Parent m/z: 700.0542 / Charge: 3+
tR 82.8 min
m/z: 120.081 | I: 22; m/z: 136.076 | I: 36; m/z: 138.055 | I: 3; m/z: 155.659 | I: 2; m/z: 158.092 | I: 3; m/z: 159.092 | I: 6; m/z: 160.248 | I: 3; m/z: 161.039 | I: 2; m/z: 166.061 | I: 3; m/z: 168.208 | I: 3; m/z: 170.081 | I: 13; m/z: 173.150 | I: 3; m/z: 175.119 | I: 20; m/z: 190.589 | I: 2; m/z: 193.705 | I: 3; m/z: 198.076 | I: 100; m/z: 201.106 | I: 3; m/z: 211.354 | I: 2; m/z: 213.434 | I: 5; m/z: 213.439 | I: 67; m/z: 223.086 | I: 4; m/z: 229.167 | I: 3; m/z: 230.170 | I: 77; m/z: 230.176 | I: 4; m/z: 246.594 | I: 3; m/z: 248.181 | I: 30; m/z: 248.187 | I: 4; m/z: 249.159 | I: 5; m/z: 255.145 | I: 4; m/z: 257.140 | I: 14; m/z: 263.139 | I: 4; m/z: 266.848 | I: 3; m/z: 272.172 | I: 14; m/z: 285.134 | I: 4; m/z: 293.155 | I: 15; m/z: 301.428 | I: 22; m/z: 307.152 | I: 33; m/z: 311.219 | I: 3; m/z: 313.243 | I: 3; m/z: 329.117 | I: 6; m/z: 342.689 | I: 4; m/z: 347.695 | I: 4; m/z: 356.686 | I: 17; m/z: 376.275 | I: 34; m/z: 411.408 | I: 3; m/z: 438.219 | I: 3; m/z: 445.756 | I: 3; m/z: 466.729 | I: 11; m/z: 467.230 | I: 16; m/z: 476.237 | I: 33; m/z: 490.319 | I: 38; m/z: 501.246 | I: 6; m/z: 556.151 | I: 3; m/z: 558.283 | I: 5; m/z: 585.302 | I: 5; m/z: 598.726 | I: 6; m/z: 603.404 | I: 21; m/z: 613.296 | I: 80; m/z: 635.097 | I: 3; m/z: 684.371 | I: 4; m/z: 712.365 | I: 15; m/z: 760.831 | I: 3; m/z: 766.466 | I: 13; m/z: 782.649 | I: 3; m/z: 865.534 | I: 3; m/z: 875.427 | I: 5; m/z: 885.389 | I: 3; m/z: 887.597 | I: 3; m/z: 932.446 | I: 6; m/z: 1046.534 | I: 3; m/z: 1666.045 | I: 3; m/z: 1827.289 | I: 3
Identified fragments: {"136.08": "imm(Y)", "230.17": "tag ion", "307.15": "b3²⁺", "356.69": "b4²⁺", "376.28": "y1", "438.22": "b5²⁺", "466.73": "b6²⁺", "476.24": "b2", "490.32": "y2", "585.30": "a3", "603.40": "y3", "613.30": "b3", "684.37": "a4", "712.37": "b4", "766.47": "y4", "865.53": "y5", "875.43": "b5", "932.45": "b6"}
Sequence: (tmt)-MDHVYGLSTVYLNK(tmt)
Est. probability: 99%
Formula: C90[13C]8H154N20[15N]2O26S
Calculated mass: 2097.1334 Da
Protein's organism: Mus musculus
Measured neutral mass: 2097.141 Da
Order not fixed by the main ion series: M1-D2, L7-T9

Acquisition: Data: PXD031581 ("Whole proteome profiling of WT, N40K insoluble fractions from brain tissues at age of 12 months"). organism=Mus musculus. Experimental condition: run type: fraction series; material: hippocampus; time: 12 months of age; extract: RIPA-insoluble fraction (8 M urea, 2% SDS); tmt mix: wild type and N40K transgenic; fraction: 29. Enzyme: trypsin. Instrument and fragmentation method: Q Exactive HF, HCD.